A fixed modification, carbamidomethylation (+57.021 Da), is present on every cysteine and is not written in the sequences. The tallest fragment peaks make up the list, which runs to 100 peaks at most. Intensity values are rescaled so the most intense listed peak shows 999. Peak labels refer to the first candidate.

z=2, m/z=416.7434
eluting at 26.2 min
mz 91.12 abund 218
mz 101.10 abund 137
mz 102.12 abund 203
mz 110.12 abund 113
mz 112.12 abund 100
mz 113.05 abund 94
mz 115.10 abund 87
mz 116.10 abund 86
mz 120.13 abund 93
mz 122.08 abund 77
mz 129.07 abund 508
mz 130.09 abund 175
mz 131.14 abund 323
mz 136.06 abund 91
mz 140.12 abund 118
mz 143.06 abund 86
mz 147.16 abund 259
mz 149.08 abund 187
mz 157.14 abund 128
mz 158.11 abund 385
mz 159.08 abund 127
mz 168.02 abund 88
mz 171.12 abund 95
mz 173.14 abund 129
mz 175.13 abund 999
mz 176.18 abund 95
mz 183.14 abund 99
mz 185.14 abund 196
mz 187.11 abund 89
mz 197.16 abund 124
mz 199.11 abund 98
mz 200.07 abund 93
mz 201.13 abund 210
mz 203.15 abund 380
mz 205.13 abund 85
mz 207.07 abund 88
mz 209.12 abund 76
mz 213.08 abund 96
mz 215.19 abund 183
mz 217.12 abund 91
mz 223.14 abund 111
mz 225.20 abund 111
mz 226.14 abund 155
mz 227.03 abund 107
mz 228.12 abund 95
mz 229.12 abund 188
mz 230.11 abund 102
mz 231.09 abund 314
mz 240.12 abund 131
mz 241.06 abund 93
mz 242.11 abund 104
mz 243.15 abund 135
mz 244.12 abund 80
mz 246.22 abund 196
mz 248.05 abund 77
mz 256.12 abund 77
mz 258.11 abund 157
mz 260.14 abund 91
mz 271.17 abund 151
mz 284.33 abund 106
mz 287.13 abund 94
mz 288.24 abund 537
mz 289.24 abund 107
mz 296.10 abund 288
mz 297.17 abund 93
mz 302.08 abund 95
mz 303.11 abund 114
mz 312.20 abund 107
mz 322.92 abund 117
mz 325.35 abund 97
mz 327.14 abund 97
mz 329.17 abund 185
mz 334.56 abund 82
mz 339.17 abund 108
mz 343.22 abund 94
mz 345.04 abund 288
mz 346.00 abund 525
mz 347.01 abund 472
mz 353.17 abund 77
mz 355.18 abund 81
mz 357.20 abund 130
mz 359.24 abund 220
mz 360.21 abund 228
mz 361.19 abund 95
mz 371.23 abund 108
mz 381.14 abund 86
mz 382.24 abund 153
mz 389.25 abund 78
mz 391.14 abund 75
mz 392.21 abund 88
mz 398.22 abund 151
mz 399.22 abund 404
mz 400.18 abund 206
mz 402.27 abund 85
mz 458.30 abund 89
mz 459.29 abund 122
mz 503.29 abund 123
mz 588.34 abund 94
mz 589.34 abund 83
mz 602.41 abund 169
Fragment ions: 129.07 (y1-H2O); 147.16 (y1); 203.15 (a2); 213.08 (b2-H2O); 231.09 (b2); 246.22 (y2); 312.20 (b3-H2O); 402.27 (y4); 503.29 (y5); 602.41 (y6)
Likeliest peptide: TEVTGVVK (90%)
Chemical formula: C36H65N9O13; Matched intensity: 14%; Backbone bonds with an ion: 5 of 7; Source protein: Fe2OG dioxygenase domain-containing protein (Tb11.01.2740, Q383I2); Organism: Trypanosoma brucei; Measured neutral mass: 831.472 Da

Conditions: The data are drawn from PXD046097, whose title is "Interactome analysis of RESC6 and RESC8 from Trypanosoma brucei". Species of origin: Trypanosoma brucei. Experimental condition: strain: procyclic form 29-13; material: mitochondrial extract; extract: streptavidin pulldown of biotinylated proteins; genotype: RESC6-TurboID, RESC14 RNAi. Proteins were cut into peptides with trypsin. The instrument in this experiment was Orbitrap Fusion Lumos; ions were fragmented by HCD. MS2 resolution: low (0.5 m/z tolerance).